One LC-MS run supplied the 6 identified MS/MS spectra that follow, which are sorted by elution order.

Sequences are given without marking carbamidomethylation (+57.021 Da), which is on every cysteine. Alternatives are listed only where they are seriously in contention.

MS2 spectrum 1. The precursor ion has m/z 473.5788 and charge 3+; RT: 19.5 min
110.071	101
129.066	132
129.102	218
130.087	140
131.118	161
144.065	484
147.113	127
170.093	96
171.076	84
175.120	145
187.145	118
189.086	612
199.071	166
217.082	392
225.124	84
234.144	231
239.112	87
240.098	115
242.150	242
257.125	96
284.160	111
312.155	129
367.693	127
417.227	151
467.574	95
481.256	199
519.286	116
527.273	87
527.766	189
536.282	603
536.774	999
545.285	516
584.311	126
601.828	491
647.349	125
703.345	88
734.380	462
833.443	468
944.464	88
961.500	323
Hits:
#1 DTIQQVSQRESK (99%)
Modifications: none; Error: -1.1 ppm; Species: Mus musculus; Observed mass: 1417.715 Da
What each peak is: 129.102 y1-H2O, 130.087 y1-NH3, 147.113 y1, 189.086 a2, 199.071 b2-H2O, 217.082 b2, 234.144 y2, 242.150 int(IQ), 257.125 int(QQ), 312.155 b3-H2O, 367.693 y6++, 417.227 y7++, 467.574 p-H2O+++, 481.256 y8++, 519.286 y4, 536.282 y9-H2O++, 536.774 y9-NH3++, 545.285 y9++, 601.828 y10++, 647.349 y5, 734.380 y6, 833.443 y7, 961.500 y8

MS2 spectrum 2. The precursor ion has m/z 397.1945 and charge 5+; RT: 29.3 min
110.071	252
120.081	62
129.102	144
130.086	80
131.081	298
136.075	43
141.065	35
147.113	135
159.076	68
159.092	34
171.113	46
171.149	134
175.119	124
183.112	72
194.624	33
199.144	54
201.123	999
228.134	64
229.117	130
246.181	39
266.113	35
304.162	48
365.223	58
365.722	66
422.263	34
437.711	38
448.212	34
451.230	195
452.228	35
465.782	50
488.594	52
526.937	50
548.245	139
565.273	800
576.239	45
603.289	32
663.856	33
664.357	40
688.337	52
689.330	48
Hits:
#1 SANMDHWQQRFPTHVK (90%)
Modifications: none; Error: -0.8 ppm; Observed mass: 1980.936 Da
What each peak is: 110.071 immonium H, 120.081 immonium F, 129.102 y1-H2O, 130.086 y1-NH3, 131.081 a2, 141.065 b2-H2O, 147.113 y1, 159.076 b2, 159.092 immonium W, 246.181 y2, 488.594 y11+++, 526.937 y12+++, 663.856 y10++, 664.357 y10++ isotope

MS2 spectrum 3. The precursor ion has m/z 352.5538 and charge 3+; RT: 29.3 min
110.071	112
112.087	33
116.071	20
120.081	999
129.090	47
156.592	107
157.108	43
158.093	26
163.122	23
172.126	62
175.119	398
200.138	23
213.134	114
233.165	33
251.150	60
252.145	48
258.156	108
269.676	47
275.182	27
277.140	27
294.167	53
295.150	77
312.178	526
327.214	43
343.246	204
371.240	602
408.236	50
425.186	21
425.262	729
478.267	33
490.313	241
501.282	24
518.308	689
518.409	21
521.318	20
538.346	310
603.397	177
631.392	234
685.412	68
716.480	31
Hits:
#1 RTIFLLHR (99%)
Modifications: none; Error: -0.4 ppm; Observed mass: 1054.640 Da
What each peak is: 110.071 immonium H, 112.087 immonium R-NH3, 120.081 immonium F, 156.592 y2++, 157.108 y1-H2O, 158.093 y1-NH3, 175.119 y1, 213.134 y3++, 251.150 int(LH), 258.156 b2, 269.676 y4++, 294.167 y2-H2O, 295.150 y2-NH3, 312.178 y2, 343.246 a3, 371.240 b3, 408.236 y3-NH3, 425.262 y3, 490.313 a4, 501.282 b4-NH3, 518.308 b4, 521.318 y4-NH3, 538.346 y4, 603.397 a5, 631.392 b5, 685.412 y5

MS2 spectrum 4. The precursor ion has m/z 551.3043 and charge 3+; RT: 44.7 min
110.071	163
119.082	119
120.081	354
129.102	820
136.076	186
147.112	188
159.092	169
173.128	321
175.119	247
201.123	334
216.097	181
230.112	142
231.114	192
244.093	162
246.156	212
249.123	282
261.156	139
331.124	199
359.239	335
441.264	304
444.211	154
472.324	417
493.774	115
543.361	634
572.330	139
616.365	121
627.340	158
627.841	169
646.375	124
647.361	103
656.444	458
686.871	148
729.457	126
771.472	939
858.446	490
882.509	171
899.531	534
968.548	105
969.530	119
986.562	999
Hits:
#1 QVHESLTQLELINK (90%)
Modifications: none; Error: -1.8 ppm; Species: Mus musculus; Observed mass: 1650.891 Da
What each peak is: 110.071 immonium H, 129.102 y1-H2O, 147.112 y1, 261.156 y2, 616.365 y5, 729.457 y6
Likely also present: ISQDLALIAR, 2+, precursor 550.33. Ions: 175.119 y1, 201.123 b2, 246.156 y2, 359.239 y3, 444.211 b4, 472.324 y4, 543.361 y5, 656.444 y6, 771.472 y7, 899.531 y8, 986.562 y9

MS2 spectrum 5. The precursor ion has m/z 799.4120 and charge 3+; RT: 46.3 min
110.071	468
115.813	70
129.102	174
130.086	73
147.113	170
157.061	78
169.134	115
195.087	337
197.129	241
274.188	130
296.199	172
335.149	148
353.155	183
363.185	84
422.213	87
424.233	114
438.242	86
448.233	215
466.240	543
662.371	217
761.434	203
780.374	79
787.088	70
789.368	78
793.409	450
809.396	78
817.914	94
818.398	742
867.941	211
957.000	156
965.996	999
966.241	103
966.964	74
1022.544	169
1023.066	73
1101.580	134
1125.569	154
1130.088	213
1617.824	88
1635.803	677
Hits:
#1 HGGTIPVVPTAEFQDRISGASEK (90%)
Modifications: none; Error: +0.4 ppm; Species: Mus musculus; Observed mass: 2395.214 Da
What each peak is: 110.071 immonium H, 129.102 y1-H2O, 130.086 y1-NH3, 147.113 y1, 169.134 int(PV-CO), 195.087 b2, 197.129 int(PV), 296.199 int(PVV), 335.149 b4-H2O, 353.155 b4, 363.185 y3, 424.233 y8++, 448.233 b5-H2O, 466.240 b5, 662.371 b7, 761.434 b8, 793.409 p-H2O+++, 809.396 y15-H2O++, 818.398 y15++, 867.941 y16++, 957.000 y18-H2O++, 965.996 y18++, 1022.544 y19++, 1101.580 y21++, 1125.569 b22++, 1130.088 y22++, 1635.803 y15

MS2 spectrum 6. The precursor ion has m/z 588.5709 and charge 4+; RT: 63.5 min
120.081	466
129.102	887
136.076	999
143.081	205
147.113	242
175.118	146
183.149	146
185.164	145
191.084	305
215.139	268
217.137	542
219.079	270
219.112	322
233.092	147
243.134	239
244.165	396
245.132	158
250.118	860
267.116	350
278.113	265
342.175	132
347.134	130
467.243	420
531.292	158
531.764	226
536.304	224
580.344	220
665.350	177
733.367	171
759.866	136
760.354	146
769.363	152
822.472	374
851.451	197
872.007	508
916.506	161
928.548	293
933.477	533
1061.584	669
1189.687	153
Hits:
#1 NYSMIVNNLLKPISVESSSKK (99%)
Modifications: none; Error: -0.9 ppm; Species: Mus musculus; Observed mass: 2350.254 Da
What each peak is: 129.102 y1-H2O, 136.076 immonium Y, 147.113 y1, 191.084 int(SM-CO), 217.137 int(MI-CO), 219.079 int(SM), 245.132 int(MI), 250.118 a2, 278.113 b2, 342.175 int(NNL), 347.134 b3-H2O, 531.292 y10++, 536.304 y5, 665.350 y6, 822.472 y15++, 851.451 y8, 872.007 y16++, 928.548 y17++, 1061.584 y10, 1189.687 y11

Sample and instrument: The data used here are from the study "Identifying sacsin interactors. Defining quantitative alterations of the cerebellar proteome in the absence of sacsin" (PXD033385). Species listed for the study: Homo sapiens and Mus musculus. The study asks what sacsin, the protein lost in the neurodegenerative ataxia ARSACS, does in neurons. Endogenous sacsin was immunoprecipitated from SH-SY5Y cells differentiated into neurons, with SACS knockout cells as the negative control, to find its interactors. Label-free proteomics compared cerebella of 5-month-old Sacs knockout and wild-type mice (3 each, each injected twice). Conditions of this sample: strain: C57BL/6; material: cerebellum; genotype: wild type; extract: whole tissue lysate (8 M urea); method: Orbitrap Exploris 480. Peptides were produced with trypsin as the protease. Method used for fragmentation: HCD.